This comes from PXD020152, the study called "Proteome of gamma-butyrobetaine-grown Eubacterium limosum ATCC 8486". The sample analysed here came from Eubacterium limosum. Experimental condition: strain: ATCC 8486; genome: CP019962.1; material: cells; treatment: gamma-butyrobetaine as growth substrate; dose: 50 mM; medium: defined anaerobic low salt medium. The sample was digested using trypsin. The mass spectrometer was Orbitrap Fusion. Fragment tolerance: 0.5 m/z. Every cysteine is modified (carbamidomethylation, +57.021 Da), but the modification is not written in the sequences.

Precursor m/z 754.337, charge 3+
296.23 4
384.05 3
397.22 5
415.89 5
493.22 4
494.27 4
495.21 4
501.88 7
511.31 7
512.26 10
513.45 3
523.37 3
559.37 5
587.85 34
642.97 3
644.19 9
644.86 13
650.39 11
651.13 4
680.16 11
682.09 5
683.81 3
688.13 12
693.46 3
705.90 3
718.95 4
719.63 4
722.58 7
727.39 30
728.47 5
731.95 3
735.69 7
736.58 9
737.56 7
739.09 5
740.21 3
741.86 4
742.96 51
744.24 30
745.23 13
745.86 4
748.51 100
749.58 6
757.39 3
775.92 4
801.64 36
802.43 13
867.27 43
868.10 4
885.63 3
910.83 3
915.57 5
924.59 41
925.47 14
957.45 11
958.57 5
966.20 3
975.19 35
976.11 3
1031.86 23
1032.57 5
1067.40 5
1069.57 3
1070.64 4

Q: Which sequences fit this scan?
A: QALTDMDQAIGDGDHGINM(+15.99)SR
Reliability: 99%
Runners-up: none found

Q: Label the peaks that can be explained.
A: b4-NH3 (397.22), b5-H2O (511.31), b5-NH3 (512.26), b5-NH3 isotope (513.45), y4 (523.37), y10^2 (559.37), y11^2 (587.85), y12^2 (644.19), y13^2 (680.16), y19^3 (688.13), y6 (693.46), y14^2 (744.24), precursor-H2O^3 (748.51), b7-H2O (757.39), y15^2 (801.64), y16^2 (867.27), y17^2 (924.59), b9-NH3 (957.45), b9-NH3 isotope (958.57), y18^2 (975.19), y19^2 (1031.86)

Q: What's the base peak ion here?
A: The ion observed at m/z 748.51 is precursor-H2O^3. It represents the whole peptide after loss of water.

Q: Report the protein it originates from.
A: phosphoenolpyruvate--glycerone phosphotransferase (B2M23_14010, A0AAC9W3Y5), residues 24 to 44 (shared; other genes: 1).